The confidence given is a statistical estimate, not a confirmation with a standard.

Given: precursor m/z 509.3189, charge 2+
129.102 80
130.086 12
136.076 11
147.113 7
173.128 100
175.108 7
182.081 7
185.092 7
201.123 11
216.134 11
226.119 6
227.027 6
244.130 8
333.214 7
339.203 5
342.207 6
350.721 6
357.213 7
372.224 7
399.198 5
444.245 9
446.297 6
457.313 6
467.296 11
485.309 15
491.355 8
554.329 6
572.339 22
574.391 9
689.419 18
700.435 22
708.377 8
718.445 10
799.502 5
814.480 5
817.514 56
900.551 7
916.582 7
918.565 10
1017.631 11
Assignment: TVKDKLSKV
ID confidence: 0.99
Not ruled out: nothing close
Precursor mass error: +0.2 ppm; Explained intensity: 58%; Bond coverage: 7 of 8; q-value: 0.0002; Source protein: Early endosome antigen 1 (EEA1, Q15075); Residues: 857-865; Species: Homo sapiens
Assignments: 173.13 a2, 201.12 b2, 216.13 int SK, 244.13 int KD, 333.21 y3, 357.21 int DKL, 372.22 int KDK, 444.25 b4, 446.30 y4, 457.31 int KLSK, 485.31 int KDKL, 554.33 b5-H2O, 572.34 b5, 574.39 y5, 689.42 y6, 799.50 y7-H2O, 817.51 y7, 900.55 b8, 916.58 y8, 1017.63 precursor

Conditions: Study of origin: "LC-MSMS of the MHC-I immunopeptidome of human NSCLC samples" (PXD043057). Species sampled: Homo sapiens. Recorded for this sample: material: lung tumor tissue; clinical group: non-small cell lung carcinoma; extract: MHC class I immunoprecipitation (W6/32), eluted peptides. Take into account that no protease digestion was applied to these peptides. MS instrument: orbitrap.